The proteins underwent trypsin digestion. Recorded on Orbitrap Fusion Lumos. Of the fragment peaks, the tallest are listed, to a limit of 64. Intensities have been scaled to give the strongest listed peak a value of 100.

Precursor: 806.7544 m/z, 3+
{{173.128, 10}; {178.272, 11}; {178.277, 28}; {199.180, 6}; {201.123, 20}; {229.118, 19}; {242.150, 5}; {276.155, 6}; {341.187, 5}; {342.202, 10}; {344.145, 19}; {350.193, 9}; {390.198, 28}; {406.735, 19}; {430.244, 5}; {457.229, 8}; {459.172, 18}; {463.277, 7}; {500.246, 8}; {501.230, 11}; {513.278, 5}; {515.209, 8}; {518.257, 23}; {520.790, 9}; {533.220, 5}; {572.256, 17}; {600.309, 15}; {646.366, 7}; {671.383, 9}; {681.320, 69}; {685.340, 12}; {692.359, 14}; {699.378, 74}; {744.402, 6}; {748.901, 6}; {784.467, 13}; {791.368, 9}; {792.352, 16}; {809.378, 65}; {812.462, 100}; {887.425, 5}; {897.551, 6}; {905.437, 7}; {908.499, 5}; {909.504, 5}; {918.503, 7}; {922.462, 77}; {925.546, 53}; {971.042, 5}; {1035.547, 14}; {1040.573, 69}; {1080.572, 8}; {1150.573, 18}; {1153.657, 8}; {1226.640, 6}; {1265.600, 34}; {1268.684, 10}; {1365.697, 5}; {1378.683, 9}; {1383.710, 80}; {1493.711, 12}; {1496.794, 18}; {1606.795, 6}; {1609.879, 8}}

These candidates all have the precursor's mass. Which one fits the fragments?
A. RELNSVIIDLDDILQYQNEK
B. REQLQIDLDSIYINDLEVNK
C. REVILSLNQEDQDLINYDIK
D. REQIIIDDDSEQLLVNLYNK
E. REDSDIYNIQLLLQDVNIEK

The answer is A.

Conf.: 0.99
Fragment assignments:
276.155  y2
390.198  y3
518.257  y4
681.320  y5
809.378  y6
922.462  y7
1035.547  y8
1150.573  y9
1265.600  y10
1378.683  y11
1493.711  y12
1606.795  y13
513.278  b4
600.309  b5
699.378  b6
350.193  b6++
812.462  b7
406.735  b7++
925.546  b8
463.277  b8++
1040.573  b9
520.790  b9++
1153.657  b10
1268.684  b11
1383.710  b12
692.359  b12++
1496.794  b13
748.901  b13++
1609.879  b14
500.246  y4-H2O
501.230  y4-NH3
791.368  y6-H2O
792.352  y6-NH3
905.437  y7-NH3
341.187  b6-H2O++
1365.697  b12-H2O
671.383  a6
784.467  a7
897.551  a8
201.123  internal-ID-CO
229.118  internal-ID
242.150  internal-LQ
342.202  internal-IID
344.145  internal-DLD
457.229  internal-IDLD
459.172  internal-DLDD